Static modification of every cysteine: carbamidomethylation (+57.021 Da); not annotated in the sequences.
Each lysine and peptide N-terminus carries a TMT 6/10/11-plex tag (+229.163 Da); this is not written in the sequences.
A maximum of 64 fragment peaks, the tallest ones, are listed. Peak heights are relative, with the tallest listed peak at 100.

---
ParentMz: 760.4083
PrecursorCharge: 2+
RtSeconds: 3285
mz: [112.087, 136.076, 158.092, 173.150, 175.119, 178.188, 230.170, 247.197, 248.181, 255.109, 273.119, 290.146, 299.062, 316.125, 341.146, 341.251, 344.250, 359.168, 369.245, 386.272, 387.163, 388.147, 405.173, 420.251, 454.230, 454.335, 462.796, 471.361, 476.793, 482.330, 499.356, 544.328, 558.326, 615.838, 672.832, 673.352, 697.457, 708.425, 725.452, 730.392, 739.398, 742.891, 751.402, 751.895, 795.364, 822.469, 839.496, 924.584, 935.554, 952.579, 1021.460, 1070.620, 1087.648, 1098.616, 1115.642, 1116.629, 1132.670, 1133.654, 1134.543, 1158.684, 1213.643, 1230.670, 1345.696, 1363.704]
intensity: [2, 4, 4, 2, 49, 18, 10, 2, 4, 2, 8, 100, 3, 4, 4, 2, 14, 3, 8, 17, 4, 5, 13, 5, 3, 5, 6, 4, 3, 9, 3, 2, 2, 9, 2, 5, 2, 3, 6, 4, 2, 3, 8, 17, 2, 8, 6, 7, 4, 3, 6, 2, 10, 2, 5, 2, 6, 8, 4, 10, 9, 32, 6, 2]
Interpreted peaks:
175.12,y1
290.15,y2
405.17,y3
795.36,y6
1021.46,y8
1134.54,y9
386.27,b1
499.36,b2
725.45,b4
839.50,b5
420.25,b5(2+)
952.58,b6
476.79,b6(2+)
1115.64,b7
558.33,b7(2+)
1230.67,b8
615.84,b8(2+)
1345.70,b9
673.35,b9(2+)
158.09,y1-NH3
273.12,y2-NH3
387.16,y3-H2O
388.15,y3-NH3
482.33,b2-NH3
708.43,b4-NH3
822.47,b5-NH3
935.55,b6-NH3
1098.62,b7-NH3
1213.64,b8-NH3
471.36,a2
697.46,a4
924.58,a6
1087.65,a7
751.40,parent-H2O(2+)
751.90,parent-NH3(2+)
341.15,internal PEN
454.23,internal LPEN
112.09,immonium R-NH3
136.08,immonium Y
230.17,whole tag
Leading candidate: RLPENLYN(deam)DR
Estimated probability: 0.99
PTMs: deamidation on N8 | Precursor mass error: +1.8 ppm | Bond coverage: 8 of 9 | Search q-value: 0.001 | From protein: Cytochrome b-c1 complex subunit 7 (UQCRB, P14927) | Protein positions: 50-59 | Organism: Homo sapiens | Residues whose order the peaks leave open: P3-E4

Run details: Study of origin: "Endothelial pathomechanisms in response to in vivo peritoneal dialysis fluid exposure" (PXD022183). The sample was obtained from Homo sapiens. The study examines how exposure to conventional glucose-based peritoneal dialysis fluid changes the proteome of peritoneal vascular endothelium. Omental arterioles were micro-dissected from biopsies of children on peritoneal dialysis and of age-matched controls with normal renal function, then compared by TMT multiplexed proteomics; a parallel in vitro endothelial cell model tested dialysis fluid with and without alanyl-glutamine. The peptides result from digestion with trypsin. Mass spectrometer: Q Exactive. Fragmentation method: HCD.